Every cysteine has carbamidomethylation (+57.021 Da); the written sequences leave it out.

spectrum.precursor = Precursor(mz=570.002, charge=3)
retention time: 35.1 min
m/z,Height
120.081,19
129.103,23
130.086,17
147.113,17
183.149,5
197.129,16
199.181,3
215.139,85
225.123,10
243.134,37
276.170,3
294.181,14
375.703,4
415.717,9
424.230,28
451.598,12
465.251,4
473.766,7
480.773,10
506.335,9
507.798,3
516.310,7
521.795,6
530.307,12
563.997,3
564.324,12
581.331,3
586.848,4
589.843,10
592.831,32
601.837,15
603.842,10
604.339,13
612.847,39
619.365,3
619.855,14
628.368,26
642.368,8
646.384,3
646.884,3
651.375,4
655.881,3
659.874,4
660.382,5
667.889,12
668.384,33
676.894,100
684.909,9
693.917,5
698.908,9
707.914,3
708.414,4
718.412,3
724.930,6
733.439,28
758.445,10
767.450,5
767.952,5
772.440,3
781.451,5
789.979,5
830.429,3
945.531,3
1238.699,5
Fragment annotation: {"676.894": "y12++", "215.139": "a2", "243.134": "b2", "668.384": "y12-NH3++", "592.831": "b11-H2O++", "733.439": "y13++", "628.368": "y11++", "129.103": "y1-H2O", "120.081": "immonium F", "130.086": "y1-NH3", "147.113": "y1", "601.837": "b11++", "294.181": "y2", "619.855": "y11-NH3++", "604.339": "y5-NH3", "667.889": "y12-H2O++", "451.598": "y12+++", "564.324": "prec-NH3+++", "225.123": "b2-H2O", "506.335": "y4", "698.908": "b13-H2O++", "642.368": "b12-H2O++", "724.930": "y13-NH3++", "781.451": "b14++", "1238.699": "y11-NH3", "789.979": "y14++", "708.414": "b13++ M+1", "651.375": "b12++", "619.365": "y11-H2O++", "772.440": "b14-H2O++", "707.914": "b13++", "563.997": "prec-H2O+++", "718.412": "y6", "276.170": "y2-H2O"}
ID: ELLPPAGRRPDVLFK - 0.99
Mods: none; Formula: C79H130N22O20; Share of listed intensity explained: 71%; Measured neutral mass: 1706.984 Da

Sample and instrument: The sample: run type: standard. The technique used to fragment the peptides was HCD. The sample consists of synthetic peptides.